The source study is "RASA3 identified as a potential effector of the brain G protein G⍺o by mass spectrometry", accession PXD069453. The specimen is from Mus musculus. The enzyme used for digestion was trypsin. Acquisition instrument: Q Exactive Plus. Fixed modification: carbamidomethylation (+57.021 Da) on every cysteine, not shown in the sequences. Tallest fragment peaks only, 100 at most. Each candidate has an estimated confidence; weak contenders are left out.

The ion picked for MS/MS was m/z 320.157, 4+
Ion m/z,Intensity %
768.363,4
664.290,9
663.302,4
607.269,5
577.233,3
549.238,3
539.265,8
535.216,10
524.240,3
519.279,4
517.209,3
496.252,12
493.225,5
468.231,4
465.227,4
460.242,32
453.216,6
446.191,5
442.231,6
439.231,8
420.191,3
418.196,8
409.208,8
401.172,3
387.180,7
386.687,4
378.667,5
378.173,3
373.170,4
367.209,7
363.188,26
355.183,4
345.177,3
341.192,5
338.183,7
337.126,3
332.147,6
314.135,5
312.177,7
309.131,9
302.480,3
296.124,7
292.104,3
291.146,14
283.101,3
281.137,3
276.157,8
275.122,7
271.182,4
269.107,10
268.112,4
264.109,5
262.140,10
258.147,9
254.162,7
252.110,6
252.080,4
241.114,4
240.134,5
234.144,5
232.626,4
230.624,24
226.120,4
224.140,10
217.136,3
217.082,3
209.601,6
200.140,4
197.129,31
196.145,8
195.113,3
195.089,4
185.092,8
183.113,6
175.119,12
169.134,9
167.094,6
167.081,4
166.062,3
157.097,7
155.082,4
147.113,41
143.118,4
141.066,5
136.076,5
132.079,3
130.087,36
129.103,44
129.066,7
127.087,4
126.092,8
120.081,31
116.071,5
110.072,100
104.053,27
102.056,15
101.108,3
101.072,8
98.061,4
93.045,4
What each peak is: 147.113 y1 | 276.157 y2 | 363.188 y3 | 460.242 y4 | 230.624 y4++ | 768.363 y7 | 453.216 y8++ | 302.480 y8+++ | 129.103 y1-H2O | 130.087 y1-NH3 | 258.147 y2-H2O | 345.177 y3-H2O | 442.231 y4-H2O | 224.140 b2-H2O | 355.183 b3-H2O | 493.225 b4-NH3 | 607.269 b5-NH3 | 663.302 b6-H2O | 664.290 b6-NH3 | 101.072 a1 | 157.097 internal PS-CO | 167.081 internal PS-H2O | 167.094 internal GH-CO | 185.092 internal PS | 195.089 internal GH | 217.082 internal SE | 241.114 internal MH-CO | 252.110 internal HN | 269.107 internal MH | 296.124 internal PSE-H2O | 309.131 internal HNG | 314.135 internal PSE | 446.191 internal HNGH | 101.108 immonium K | 102.056 immonium E | 104.053 immonium M | 110.072 immonium H
Likeliest peptide: QLMHNGHPSEK
Conf.: 99%
Elemental formula: C53H84N18O17S | Calculated monoisotopic mass: 1276.5983 Da | Explained intensity: 56% | Source protein: Spectrin beta chain, non-erythrocytic 1 (Sptbn1, Q62261) | Protein's organism: Mus musculus | Observed mass: 1276.599 Da | Order not fixed by the main ion series: Q1-M3, N5-H7